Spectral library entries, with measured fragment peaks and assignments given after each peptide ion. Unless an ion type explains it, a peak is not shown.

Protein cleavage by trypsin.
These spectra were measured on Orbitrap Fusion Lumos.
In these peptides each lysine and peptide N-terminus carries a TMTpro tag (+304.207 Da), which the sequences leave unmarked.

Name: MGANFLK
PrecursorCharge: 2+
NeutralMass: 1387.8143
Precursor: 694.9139
Mz: [305.214, 408.261, 436.255, 451.320, 493.275, 536.317, 564.312, 564.403, 650.364, 678.355, 686.401, 711.473, 797.430, 825.426, 825.516, 896.550, 910.513, 938.506, 953.577]
rel_int: [45, 18, 43, 100, 20, 9, 21, 29, 9, 57, 14, 27, 20, 54, 15, 12, 13, 48, 38]
assignment: ["intact tag", "a_1", "b_1", "y_1", "b_2", "a_3", "b_3", "y_2", "a_4", "b_4", "precursor-NH3^2", "y_3", "a_5", "b_5", "y_4", "y_5", "a_6", "b_6", "y_6"]
Estimated confidence: confident, 99%